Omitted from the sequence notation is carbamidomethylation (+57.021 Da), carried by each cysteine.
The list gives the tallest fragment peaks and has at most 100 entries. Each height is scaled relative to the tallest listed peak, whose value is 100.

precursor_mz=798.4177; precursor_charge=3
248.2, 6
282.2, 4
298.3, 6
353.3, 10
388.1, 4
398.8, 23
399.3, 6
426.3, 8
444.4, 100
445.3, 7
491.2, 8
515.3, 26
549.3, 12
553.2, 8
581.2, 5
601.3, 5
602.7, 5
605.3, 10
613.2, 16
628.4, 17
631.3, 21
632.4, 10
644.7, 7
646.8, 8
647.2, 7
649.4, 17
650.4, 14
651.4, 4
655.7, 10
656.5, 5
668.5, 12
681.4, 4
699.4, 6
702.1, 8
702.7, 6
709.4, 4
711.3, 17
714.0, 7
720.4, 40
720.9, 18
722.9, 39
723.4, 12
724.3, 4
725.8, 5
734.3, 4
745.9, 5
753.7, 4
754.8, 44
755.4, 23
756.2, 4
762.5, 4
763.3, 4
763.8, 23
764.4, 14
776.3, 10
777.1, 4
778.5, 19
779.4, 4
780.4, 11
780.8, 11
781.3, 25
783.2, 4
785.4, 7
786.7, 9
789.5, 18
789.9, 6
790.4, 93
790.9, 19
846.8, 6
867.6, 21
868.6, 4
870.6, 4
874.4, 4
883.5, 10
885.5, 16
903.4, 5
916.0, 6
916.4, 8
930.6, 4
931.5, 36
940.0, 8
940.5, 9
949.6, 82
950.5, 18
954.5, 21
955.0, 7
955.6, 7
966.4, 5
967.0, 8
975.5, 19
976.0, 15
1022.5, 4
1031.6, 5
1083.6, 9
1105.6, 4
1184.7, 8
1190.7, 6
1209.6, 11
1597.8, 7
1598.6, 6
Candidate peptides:
1. (+27.99)-IFLHHSSVPYTESAPALAPVTK 0.85
2. none of these 0.15
Calculated mass: 2392.2427 Da | Precursor mass error: -4.8 ppm | Intensity explained: 52% | Bonds covered: 11 of 21 | Protein: Uncharacterized protein (AB1Y20_011558, A0AB34IJH0) | Residues: 543-564 | Protein's organism: Prymnesium parvum
Peak assignments: y2 (248.2); y4 (444.4); y5 (515.3); y6 (628.4); y7 (699.4); y8^2 (398.8); y9 (867.6); y10 (954.5); y11 (1083.6); y12 (1184.7); y14^2 (722.9); b8 (949.6); b10 (1209.6); b10^2 (605.3); b11^2 (655.7); b12^2 (720.4); b14 (1597.8); b16^2 (883.5); b17^2 (940.0); b18^2 (975.5); y7-18 (681.4); y8-18 (778.5); b12-18^2 (711.3); b13-18^2 (754.8); b14-18^2 (790.4); y4 isotope (445.3); y8-18 isotope (779.4); y9 isotope (868.6); b8 isotope (950.5)

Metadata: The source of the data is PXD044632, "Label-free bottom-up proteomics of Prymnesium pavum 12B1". The sample under study is from Prymnesium parvum. Experimental condition: strain: 12B1; material: lyophilized cell pellet; extract: tryptic peptides (urea/SDS lysate). The protease used was trypsin. Setup: Orbitrap Fusion, CID. Fragments were measured at unit resolution, so match them within 0.5 m/z.